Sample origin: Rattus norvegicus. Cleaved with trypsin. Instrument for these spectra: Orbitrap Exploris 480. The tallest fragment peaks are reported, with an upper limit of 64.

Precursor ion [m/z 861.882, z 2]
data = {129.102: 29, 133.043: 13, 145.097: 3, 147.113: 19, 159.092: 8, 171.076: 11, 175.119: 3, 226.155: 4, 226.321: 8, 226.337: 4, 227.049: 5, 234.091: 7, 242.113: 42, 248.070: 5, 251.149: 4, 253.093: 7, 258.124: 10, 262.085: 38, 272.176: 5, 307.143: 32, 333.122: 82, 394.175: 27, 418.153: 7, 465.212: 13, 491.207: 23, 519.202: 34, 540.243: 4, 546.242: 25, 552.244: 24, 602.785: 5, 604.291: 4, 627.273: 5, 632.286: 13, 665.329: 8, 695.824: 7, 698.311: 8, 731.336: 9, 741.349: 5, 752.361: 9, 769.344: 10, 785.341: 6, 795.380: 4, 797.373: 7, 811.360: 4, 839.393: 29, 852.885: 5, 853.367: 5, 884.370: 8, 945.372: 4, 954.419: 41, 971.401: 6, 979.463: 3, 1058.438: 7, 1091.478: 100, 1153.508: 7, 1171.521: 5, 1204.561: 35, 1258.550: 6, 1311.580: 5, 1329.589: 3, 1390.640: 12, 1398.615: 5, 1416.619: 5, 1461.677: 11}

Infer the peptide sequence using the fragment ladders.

Neutral mass 1721.749 Da (precursor m/z 861.882, 2+).

The y ions, taken from the C-terminus, build up from water plus a proton (19.018):
y1 147.113: +128.095 = K
y2 307.143: +160.030 = C(+57.02)
y3 394.175: +87.032 = S
y4 465.212: +71.037 = A
y5 552.244: +87.032 = S
y6 665.329: +113.085 = L/I
y7 752.361: +87.032 = S
y8 839.393: +87.032 = S
y9 954.419: +115.026 = D
y10 1091.478: +137.059 = H
y11 1204.561: +113.083 = L/I
y12 1390.640: +186.079 = W
y13 1461.677: +71.037 = A
From the last y ion to the intact peptide (MH+): 261.08 = a mass that would fit C(+57.02) + T, or M(+15.99) + N

The b ions, taken from the N-terminus, build up from a proton (1.007):
b2 262.085: +261.078 = a mass that would fit C(+57.02) + T, or M(+15.99) + N
b3 333.122: +71.037 = A
b4 519.202: +186.080 = W
b5 632.286: +113.084 = L/I
b6 769.344: +137.058 = H
b7 884.370: +115.026 = D
b8 971.401: +87.031 = S
b9 1058.438: +87.037 = S
b10 1171.521: +113.083 = L/I
b11 1258.550: +87.029 = S
b12 1329.589: +71.039 = A
b13 1416.619: +87.030 = S
Final b -> MH+ less water: 288.13 = a mass that would fit C(+57.02) + K

Reading, N- to C-terminus: {261.078}AWLHDSSLSASC[Carbamidomethyl]K (unresolved stretches are given as masses). Each L may be isoleucine.

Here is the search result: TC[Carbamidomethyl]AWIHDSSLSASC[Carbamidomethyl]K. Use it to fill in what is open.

TC[Carbamidomethyl] weighs 261.078, for the gap of 261.078.
Peptide mass: 1721.750 Da (calculated).

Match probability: 0.99
Explained peaks:
m/z 129.102: y1-H2O
m/z 133.043: imm. C(cam)
m/z 147.113: y1
m/z 159.092: imm. W
m/z 234.091: a2
m/z 248.070: int(SC[Carbamidomethyl])
m/z 251.149: int(IH)
m/z 253.093: int(HD)
m/z 258.124: int(AW)
m/z 262.085: b2
m/z 307.143: y2
m/z 333.122: b3
m/z 394.175: y3
m/z 418.153: int(C[Carbamidomethyl]AW)
m/z 465.212: y4
m/z 491.207: a4
m/z 519.202: b4
m/z 546.242: y10 2+
m/z 552.244: y5
m/z 602.785: y11 2+
m/z 604.291: a5
m/z 632.286: b5
m/z 665.329: y6
m/z 695.824: y12 2+
m/z 731.336: y13 2+
m/z 741.349: a6
m/z 752.361: y7
m/z 769.344: b6
m/z 811.360: y14 2+
m/z 839.393: y8
m/z 853.367: precursor-NH3 2+
m/z 884.370: b7
m/z 954.419: y9
m/z 971.401: b8
m/z 1058.438: b9
m/z 1091.478: y10
m/z 1153.508: b10-H2O
m/z 1171.521: b10
m/z 1204.561: y11
m/z 1258.550: b11
m/z 1311.580: b12-H2O
m/z 1329.589: b12
m/z 1390.640: y12
m/z 1398.615: b13-H2O
m/z 1416.619: b13
m/z 1461.677: y13